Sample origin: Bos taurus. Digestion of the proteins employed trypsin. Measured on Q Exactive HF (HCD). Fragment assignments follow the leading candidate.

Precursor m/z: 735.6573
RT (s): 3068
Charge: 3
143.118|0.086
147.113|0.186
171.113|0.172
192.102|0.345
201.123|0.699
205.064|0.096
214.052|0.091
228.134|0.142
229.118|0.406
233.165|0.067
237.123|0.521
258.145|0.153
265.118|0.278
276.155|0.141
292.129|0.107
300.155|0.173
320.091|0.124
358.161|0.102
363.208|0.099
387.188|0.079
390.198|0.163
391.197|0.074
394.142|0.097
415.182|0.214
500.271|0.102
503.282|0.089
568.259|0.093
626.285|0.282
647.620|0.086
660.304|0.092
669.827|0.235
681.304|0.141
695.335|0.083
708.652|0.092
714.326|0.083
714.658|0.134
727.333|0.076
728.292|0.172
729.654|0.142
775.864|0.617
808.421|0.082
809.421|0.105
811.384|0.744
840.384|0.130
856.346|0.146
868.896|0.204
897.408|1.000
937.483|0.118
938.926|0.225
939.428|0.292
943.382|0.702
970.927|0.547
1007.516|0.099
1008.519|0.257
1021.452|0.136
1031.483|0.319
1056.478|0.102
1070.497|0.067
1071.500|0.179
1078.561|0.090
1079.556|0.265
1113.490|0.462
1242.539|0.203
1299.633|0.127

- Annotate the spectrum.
  - 147.11: y1
- 237.12: a2
- 258.15: y2-H2O
- 265.12: b2
- 276.16: y2
- 320.09: M(+15.99)GD internal
- 390.20: y3
- 394.14: b3-H2O
- 503.28: y4
- 647.62: y16³⁺
- 669.83: y10²⁺
- 681.30: y17³⁺
- 714.33: prec-CH4SO³⁺
- 714.66: prec-CH4SO³⁺ 13C
- 727.33: y11²⁺
- 729.65: prec-H2O³⁺
- 775.86: y12²⁺
- 811.38: y13²⁺
- 868.90: y14²⁺
- 897.41: y15²⁺
- 938.93: y16-CH4SO²⁺
- 939.43: y16-CH4SO²⁺ 13C
- 970.93: y16²⁺
- 1021.45: y17²⁺

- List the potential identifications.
  YTM(+15.99)GDAPDYDRSQWLNEK
Match confidence: confident
Other candidates: -
Likely interfering peptide: DLEGLSQC(+57.02)YEEK (2+), giving b2 229.12, b3 358.16, b4 415.18, y4 568.26, y5 728.29, y6 856.35, y7 943.38, y9 1113.49, y10 1242.54